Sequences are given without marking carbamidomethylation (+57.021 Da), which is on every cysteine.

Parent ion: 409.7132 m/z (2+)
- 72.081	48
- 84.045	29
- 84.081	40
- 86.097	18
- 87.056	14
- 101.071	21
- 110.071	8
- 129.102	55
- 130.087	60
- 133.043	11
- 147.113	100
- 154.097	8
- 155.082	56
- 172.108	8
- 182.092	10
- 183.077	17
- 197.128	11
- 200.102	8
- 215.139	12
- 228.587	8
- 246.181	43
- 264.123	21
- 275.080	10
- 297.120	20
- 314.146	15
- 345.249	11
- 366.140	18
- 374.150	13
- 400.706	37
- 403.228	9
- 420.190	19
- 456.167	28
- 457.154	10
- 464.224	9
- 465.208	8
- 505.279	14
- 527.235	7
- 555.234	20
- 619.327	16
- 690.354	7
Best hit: QANCVVK, very high
Mods: only the fixed ones | Chemical formula: C33H59N11O11S | Matched intensity: 76% | Backbone bonds with an ion: 6 of 6 | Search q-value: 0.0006 | Protein: Vitellogenin-6 (vit-6, P18948) | Position in protein: 1339-1345 | Precursor neutral mass: 817.412 Da
Annotated peaks: 72.081 [imm V] | 84.045 [imm Q-17] | 84.081 [imm K-17] | 87.056 [imm N] | 101.071 [a1] | 129.102 [y1-18] | 130.087 [y1-17] | 133.043 [imm C(cam)] | 147.113 [y1] | 172.108 [a2] | 182.092 [b2-18] | 183.077 [b2-17] | 200.102 [b2] | 246.181 [y2] | 275.080 [int(NC)] | 297.120 [b3-17] | 314.146 [b3] | 345.249 [y3] | 374.150 [int(NCV)] | 400.706 [p-18(2+)] | 456.167 [b4-18] | 457.154 [b4-17] | 505.279 [y4] | 555.234 [b5-18] | 619.327 [y5] | 690.354 [y6]

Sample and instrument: Species in the dataset: Caenorhabditis elegans and Homo sapiens. The proteins were cleaved with trypsin. Instrument and fragmentation method: Q Exactive HF, HCD.